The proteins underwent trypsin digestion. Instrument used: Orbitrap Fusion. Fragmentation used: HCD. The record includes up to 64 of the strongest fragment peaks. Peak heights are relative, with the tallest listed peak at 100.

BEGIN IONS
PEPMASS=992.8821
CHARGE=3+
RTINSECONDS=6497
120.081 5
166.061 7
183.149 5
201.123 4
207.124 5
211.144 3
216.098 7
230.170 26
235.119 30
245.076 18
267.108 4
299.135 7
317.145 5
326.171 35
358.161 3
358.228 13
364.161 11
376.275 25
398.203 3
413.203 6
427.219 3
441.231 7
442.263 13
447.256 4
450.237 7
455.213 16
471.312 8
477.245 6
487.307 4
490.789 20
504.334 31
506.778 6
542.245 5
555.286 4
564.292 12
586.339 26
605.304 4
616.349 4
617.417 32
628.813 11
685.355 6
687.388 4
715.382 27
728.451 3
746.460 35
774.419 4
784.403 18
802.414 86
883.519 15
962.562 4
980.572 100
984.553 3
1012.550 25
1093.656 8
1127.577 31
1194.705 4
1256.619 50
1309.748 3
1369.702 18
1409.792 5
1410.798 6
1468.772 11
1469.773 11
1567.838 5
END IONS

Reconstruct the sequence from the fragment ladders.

The 3+ precursor ion, m/z 992.8821, has neutral mass 2975.624 Da.

y fragments, read from the C-terminus, starting with one water and one proton (19.018):
y1 376.275: +357.257 = K(+229.16)
y2 504.334: +128.059 = Q
y3 617.417: +113.083 = L/I
y4 746.460: +129.043 = E
y5 883.519: +137.059 = H
y6 980.572: +97.053 = P
y7 1093.656: +113.084 = L/I
y8 1194.705: +101.049 = T
y10 1409.792: +215.087 = a gap, perhaps N + T, or Q + S
Gap from the last y ion to MH+: 1566.84 = a gap, left open

b ions in order from the N-terminus, measured from a proton (1.007):
b1 358.228: +357.221 = Q with the terminal +229.16
b2 471.312: +113.084 = L/I
b3 586.339: +115.027 = D
b4 715.382: +129.043 = E
b5 802.414: +87.032 = S
b7 1012.550: +210.136 = a gap, perhaps L/I + P
b8 1127.577: +115.027 = D
b9 1256.619: +129.042 = E
b10 1369.702: +113.083 = L/I
b11 1468.772: +99.070 = V
b12 1567.838: +99.066 = V

Together the steps give [TMT6plex]-QLDES[gap 210.136]DELVV[gap 215.087]TLPHELQK[TMT6plex], with each open stretch written as its mass. L stands for leucine or isoleucine, which have the same mass.

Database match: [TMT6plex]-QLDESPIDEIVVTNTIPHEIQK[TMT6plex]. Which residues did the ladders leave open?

- PI: calculated 210.137, observed 210.136
- TN: calculated 215.091, observed 215.087
Whole peptide: calculated 2975.622 Da, measured 2975.624.

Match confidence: confident
Ions assigned:
183.149  int. PI-CO
201.123  int. VT
207.124  int. PH-CO
211.144  int. PI
216.098  int. TN
230.170  tag ion
235.119  int. PH
245.076  int. DE
267.108  int. HE
299.135  int. TNT-H2O
317.145  int. TNT
326.171  int. PID
358.161  int. LDE
358.228  b1
364.161  int. PHE
376.275  y1
413.203  int. SPID
427.219  int. ESPI
442.263  y5++
455.213  int. PIDE
471.312  b2
477.245  int. IPHE
487.307  y2-NH3
490.789  y6++
504.334  y2
586.339  b3
605.304  int. PHEIQ
617.417  y3
687.388  a4
715.382  b4
728.451  y4-H2O
746.460  y4
774.419  a5
784.403  b5-H2O
802.414  b5
883.519  y5
962.562  y6-H2O
980.572  y6
984.553  a7
1012.550  b7
1093.656  y7
1127.577  b8
1194.705  y8
1256.619  b9
1369.702  b10
1409.792  y10
1410.798  y10 13C
1468.772  b11
1469.773  b11 13C
1567.838  b12